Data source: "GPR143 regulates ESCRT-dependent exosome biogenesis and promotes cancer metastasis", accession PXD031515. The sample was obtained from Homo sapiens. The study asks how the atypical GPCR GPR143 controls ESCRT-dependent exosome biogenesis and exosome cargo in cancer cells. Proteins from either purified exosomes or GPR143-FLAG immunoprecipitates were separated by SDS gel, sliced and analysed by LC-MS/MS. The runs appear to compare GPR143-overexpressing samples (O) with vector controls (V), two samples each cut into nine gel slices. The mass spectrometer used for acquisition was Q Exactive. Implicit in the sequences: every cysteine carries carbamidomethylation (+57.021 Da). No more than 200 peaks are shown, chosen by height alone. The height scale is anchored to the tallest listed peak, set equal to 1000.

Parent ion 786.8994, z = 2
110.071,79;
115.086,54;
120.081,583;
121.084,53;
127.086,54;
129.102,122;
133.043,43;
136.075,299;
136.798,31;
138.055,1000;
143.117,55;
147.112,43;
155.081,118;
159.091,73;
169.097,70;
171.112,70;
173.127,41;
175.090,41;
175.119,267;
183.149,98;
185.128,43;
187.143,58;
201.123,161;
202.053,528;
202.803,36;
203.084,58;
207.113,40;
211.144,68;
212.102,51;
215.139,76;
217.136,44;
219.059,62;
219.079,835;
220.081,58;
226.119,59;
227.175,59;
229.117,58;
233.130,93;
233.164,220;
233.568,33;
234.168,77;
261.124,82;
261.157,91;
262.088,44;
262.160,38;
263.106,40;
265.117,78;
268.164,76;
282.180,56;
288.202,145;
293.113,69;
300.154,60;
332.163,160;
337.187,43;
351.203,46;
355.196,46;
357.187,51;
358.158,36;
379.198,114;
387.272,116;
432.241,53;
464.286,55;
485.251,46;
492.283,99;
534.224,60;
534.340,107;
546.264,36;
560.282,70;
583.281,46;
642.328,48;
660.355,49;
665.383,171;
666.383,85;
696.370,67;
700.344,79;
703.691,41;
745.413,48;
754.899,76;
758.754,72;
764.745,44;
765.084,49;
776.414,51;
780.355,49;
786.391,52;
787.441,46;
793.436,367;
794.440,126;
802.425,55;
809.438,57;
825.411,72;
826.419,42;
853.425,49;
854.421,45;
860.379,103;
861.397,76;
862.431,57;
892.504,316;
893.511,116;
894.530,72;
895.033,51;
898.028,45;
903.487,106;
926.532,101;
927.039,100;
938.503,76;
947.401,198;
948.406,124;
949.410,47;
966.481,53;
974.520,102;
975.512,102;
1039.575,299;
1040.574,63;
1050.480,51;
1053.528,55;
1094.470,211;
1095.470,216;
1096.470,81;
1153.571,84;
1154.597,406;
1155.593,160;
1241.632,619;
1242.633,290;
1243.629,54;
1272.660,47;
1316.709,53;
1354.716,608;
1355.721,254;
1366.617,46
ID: AM(ox)LSDFVQMFVLR (high, 99%)
Modifications: oxidation on M2
Formula: C71H113N17O19S2
Monoisotopic mass: 1571.7840 Da
Precursor error: +0.2 ppm
Source protein: Fanconi anemia group A protein (FANCA, O15360)
Residues: 233-245
Residues whose order the peaks leave open: A1-M2
Fragment ions:
y1: 175.119
y2: 288.202
y3: 387.272
y4: 534.340
y5: 665.383
y6: 793.436
y7: 892.504
y8: 1039.575
y9: 1154.597
y10: 1241.632
y11: 1354.716
b2: 219.079
b3: 332.163
b5: 534.224
b7: 780.355
y6-NH3: 776.414
b2-CH4SO: 155.081
b3-CH4SO: 268.164
b4-CH4SO: 355.196
parent-CH4SO++: 754.899
internal LS-CO: 173.127
internal LS: 201.123
internal M(ox)L-CO: 233.130
internal M(ox)L: 261.124
internal DF: 263.106
imm(F): 120.081
imm(F) isotope: 121.084
b2 isotope: 220.081
y5 isotope: 666.383
y6 isotope: 794.440
y7 isotope: 893.511
y8 isotope: 1040.574
y9 isotope: 1155.593
y10 isotope: 1242.633
y10 2nd isotope: 1243.629
y11 isotope: 1355.721